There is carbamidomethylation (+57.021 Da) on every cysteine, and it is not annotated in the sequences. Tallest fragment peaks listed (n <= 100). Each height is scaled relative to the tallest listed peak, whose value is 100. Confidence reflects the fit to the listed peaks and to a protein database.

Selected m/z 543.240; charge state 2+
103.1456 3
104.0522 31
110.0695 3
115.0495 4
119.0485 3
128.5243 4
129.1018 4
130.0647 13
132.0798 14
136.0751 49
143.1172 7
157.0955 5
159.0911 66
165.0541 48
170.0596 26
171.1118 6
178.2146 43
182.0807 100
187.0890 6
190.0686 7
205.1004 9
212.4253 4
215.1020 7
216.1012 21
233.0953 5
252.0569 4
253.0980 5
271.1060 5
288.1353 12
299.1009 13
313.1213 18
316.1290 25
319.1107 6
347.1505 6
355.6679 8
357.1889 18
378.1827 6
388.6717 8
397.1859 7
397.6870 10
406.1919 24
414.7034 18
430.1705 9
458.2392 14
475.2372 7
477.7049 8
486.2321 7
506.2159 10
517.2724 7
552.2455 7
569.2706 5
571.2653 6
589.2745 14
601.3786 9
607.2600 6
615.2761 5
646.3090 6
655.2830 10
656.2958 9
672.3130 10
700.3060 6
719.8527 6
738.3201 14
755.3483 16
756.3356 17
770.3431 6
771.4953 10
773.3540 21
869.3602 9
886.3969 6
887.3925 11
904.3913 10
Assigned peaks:
mz,ion
182.08,y1
313.12,y2
656.30,y4
770.34,y5
316.13,b2
430.17,b3
672.31,b4
773.35,b5
904.39,b6
655.28,b4-NH3
755.35,b5-H2O
756.34,b5-NH3
378.18,b5-H2O²⁺
886.40,b6-H2O
288.14,a2
205.10,internal-TM-CO
233.10,internal-TM
357.19,internal-NK(gg)
486.23,internal-ENK(gg)
589.27,internal-NK(gg)TM
104.05,immonium M
136.08,immonium Y
159.09,immonium W
Candidates, best first: {"WENK(gg)TMY": "95%"}
Elemental formula: C48H68N12O15S
Intensity explained: 49%
Cleavages seen: 5 of 6
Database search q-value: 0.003
Cleavage: one end was not made by the enzyme
Residues whose order the peaks leave open: W1-E2

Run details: In terms of species, the sample is from Homo sapiens. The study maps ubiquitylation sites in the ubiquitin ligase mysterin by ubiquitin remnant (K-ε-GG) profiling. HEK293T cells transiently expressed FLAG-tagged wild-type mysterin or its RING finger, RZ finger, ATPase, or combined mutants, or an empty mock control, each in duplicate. The sample: strain: HEK293T; material: cells; genotype: mysterin RZ finger mutant (H4509A) overexpression; extract: K-ε-GG ubiquitin remnant peptide enrichment. The proteins had been digested by trypsin. How were the spectra acquired? On Orbitrap Fusion Lumos, using HCD.